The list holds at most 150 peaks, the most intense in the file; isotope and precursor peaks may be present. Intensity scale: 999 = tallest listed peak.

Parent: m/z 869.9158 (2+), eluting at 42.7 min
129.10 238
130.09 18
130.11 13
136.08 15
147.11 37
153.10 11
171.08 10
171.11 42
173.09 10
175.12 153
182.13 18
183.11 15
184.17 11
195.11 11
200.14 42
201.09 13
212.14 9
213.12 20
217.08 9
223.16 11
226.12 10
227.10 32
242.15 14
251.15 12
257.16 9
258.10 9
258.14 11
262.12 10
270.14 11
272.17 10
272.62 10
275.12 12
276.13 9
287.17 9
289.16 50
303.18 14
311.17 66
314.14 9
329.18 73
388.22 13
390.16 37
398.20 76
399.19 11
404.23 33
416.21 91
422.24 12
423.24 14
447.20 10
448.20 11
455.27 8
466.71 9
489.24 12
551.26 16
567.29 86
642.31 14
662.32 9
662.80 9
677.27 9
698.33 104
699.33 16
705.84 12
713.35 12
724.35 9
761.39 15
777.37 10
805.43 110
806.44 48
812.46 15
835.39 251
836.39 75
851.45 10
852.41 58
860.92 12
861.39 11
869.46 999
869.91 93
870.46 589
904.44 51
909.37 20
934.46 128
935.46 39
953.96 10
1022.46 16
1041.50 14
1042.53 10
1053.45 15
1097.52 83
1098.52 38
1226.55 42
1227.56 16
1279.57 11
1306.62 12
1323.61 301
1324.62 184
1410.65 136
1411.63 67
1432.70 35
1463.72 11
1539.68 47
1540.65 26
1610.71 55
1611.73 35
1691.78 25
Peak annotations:
y1	175.12
y2	303.18
y3	404.23
y4	567.29
y5	698.33
y6	835.39
y7	934.46
y8	1097.52
y9	1226.55
y10	1323.61
y10++	662.32
y11	1410.65
y12	1539.68
y13	1610.71
b2	200.14
b3	329.18
b4	416.21
b6	642.31
b8	904.44
b9	1041.50
b2-H2O	182.13
b2-NH3	183.11
b3-H2O	311.17
b4-H2O	398.20
b4-NH3	399.19
p-H2O++	860.92
p-NH3++	861.39
int AE-CO	173.09
int AE	201.09
int ES	217.08
int PE	227.10
int ESP	314.14
int PEY	390.16
int PEYV	489.24
immonium Y	136.08
y5 M+1	699.33
y6 M+1	836.39
y7 M+1	935.46
y8 M+1	1098.52
y9 M+1	1227.56
y10 M+1	1324.62
y13 M+1	1611.73
Best hit: KAESPEYVHMYTQR 99%
Precursor mass error: +1.5 ppm
Bond coverage: 13 of 13
From protein: Serine protease FAM111A (FAM111A, Q96PZ2)
Location: 505-518
Organism: Homo sapiens
Order not fixed by the main ion series: none

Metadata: In terms of species, the sample is from Homo sapiens. Experimental condition: material: cell line; strain: OVCAR5. Protein digestion was performed with trypsin. Fragmentation: HCD.